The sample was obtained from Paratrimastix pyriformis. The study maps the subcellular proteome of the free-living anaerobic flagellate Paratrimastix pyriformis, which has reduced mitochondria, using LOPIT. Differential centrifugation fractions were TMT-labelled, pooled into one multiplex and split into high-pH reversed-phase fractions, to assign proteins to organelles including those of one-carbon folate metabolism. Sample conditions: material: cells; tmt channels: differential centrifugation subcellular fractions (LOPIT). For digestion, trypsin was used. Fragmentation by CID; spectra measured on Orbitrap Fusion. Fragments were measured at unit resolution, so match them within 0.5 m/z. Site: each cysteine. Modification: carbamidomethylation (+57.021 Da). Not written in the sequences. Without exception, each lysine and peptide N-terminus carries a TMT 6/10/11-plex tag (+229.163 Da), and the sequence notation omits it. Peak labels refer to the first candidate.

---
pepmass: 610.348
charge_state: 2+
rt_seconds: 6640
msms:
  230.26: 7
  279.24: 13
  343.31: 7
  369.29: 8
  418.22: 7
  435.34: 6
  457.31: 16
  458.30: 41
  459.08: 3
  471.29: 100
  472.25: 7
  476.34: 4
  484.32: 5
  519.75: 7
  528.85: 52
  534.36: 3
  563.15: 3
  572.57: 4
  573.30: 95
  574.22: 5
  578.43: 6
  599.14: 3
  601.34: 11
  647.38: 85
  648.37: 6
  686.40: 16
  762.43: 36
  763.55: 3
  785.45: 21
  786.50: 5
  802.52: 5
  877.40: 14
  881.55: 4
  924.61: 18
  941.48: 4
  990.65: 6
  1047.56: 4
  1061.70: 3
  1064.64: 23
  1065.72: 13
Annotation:
279.24	y2+ +PY
435.34	y3+ +R
534.36	y4+ +V
647.38	y5+ +L
762.43	y6+ +D
877.40	y7+ +D
343.31	b1+ +L
458.30	b2+ +D
573.30	b3+ +D
686.40	b4+ +L
785.45	b5+ +V
941.48	b6+ +R
471.29	b6++
418.22	y3-NH3+
924.61	b6-NH3+
601.34	precursor-H2O++
574.22	b3+ isotope
648.37	y5+ isotope
763.55	y6+ isotope
786.50	b5+ isotope
Best hit: LDDLVRPY, confident, 99%
Modifications: only the fixed ones
Formula: C53[13C]4H91N12[15N]O16
Matched intensity: 73%
Backbone bonds with an ion: 6 of 7
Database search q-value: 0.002
Taxon: Paratrimastix pyriformis
Measured neutral mass: 1218.681 Da
Cleavage: one end was not made by the enzyme
Residues the ladder does not order: P7-Y8